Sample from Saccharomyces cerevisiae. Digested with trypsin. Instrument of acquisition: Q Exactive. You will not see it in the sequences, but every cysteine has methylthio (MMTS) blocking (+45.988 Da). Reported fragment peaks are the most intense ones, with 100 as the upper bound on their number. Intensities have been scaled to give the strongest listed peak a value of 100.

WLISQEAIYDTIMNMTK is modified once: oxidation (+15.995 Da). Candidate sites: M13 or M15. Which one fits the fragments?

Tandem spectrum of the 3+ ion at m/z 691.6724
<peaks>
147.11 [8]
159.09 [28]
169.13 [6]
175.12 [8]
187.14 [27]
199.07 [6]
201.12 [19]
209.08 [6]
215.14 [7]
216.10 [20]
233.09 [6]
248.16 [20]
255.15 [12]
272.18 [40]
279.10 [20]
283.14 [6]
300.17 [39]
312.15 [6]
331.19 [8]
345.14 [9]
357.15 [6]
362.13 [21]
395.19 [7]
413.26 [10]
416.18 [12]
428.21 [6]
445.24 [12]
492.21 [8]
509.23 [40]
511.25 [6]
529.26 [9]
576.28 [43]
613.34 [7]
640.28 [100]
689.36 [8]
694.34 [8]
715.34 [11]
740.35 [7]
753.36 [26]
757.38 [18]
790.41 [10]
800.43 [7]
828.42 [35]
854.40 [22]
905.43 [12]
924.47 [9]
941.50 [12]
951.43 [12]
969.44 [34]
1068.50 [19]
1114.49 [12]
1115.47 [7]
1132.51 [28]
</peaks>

The fragment evidence, y3 at 395.19 and y4 at 509.23, agrees with M15 but not with M13. The modified site is M15, giving WLISQEAIYDTIMNM[Oxidation]TK.

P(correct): 99%
Assignments: 147.11 -> y1 | 248.16 -> y2 | 395.19 -> y3 | 509.23 -> y4 | 640.28 -> y5 | 753.36 -> y6 | 854.40 -> y7 | 969.44 -> y8 | 1132.51 -> y9 | 300.17 -> b2 | 413.26 -> b3 | 757.38 -> b6 | 828.42 -> b7 | 941.50 -> b8 | 331.19 -> y3-CH4SO | 445.24 -> y4-CH4SO | 492.21 -> y4-NH3 | 576.28 -> y5-CH4SO | 689.36 -> y6-CH4SO | 790.41 -> y7-CH4SO | 905.43 -> y8-CH4SO | 951.43 -> y8-H2O | 1068.50 -> y9-CH4SO | 1114.49 -> y9-H2O | 1115.47 -> y9-NH3 | 740.35 -> b6-NH3 | 924.47 -> b8-NH3 | 272.18 -> a2 | 800.43 -> a7 | 187.14 -> int(TI-CO) | 201.12 -> int(IS) | 215.14 -> int(TI) | 216.10 -> int(SQ) | 279.10 -> int(YD) | 345.14 -> int(SQE) | 416.18 -> int(SQEA) | 159.09 -> imm. W